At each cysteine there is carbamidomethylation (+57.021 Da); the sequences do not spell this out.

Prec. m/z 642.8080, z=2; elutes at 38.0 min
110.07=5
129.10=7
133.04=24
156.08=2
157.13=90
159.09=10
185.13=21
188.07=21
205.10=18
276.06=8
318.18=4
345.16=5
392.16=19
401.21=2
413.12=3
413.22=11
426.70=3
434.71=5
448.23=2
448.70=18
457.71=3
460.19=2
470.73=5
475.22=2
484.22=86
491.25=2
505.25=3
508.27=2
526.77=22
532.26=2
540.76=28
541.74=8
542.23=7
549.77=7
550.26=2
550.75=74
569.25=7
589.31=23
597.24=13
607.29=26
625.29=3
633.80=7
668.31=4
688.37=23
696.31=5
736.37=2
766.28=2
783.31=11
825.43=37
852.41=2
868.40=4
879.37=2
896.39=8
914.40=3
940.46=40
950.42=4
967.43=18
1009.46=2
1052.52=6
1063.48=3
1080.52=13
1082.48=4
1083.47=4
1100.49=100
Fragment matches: 205.10 = y1 +W, 318.18 = y2 +I, 589.31 = y4 +RD, 688.37 = y5 +V, 825.43 = y6 +H, 413.22 = y6(2+), 940.46 = y7 +D, 470.73 = y7(2+), 1100.49 = y8 +C, 550.75 = y8(2+), 607.29 = y9(2+) +I, 185.13 = b2 +AI, 345.16 = b3 +C, 460.19 = b4 +D, 597.24 = b5 +H, 696.31 = b6 +V, 852.41 = b7 +R, 426.70 = b7(2+), 967.43 = b8 +D, 484.22 = b8(2+), 1080.52 = b9 +I, 540.76 = b9(2+), 1082.48 = y8-H2O, 1083.47 = y8-NH3, 541.74 = y8-H2O(2+), 542.23 = y8-NH3(2+), 950.42 = b8-NH3, 475.22 = b8-H2O(2+), 157.13 = a2, 569.25 = a5, 668.31 = a6, 1052.52 = a9, 633.80 = p-H2O(2+), 276.06 = CD internal, 413.12 = CDH internal, 110.07 = H immonium, 133.04 = C(cam) immonium, 159.09 = W immonium
Top candidate: AICDHVRDIW, high, 99%
PTMs: only the fixed ones; Calculated mass: 1283.6081 Da; Matched intensity: 83%; Protein match: Malate dehydrogenase, cytoplasmic (MDH1, P40925); Residues: 249-258; Protein's organism: Homo sapiens

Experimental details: Organism of origin: Homo sapiens. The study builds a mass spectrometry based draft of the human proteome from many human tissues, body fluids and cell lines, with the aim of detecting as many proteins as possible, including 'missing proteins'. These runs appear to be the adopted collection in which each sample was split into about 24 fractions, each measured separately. Note that fragmentation was by HCD.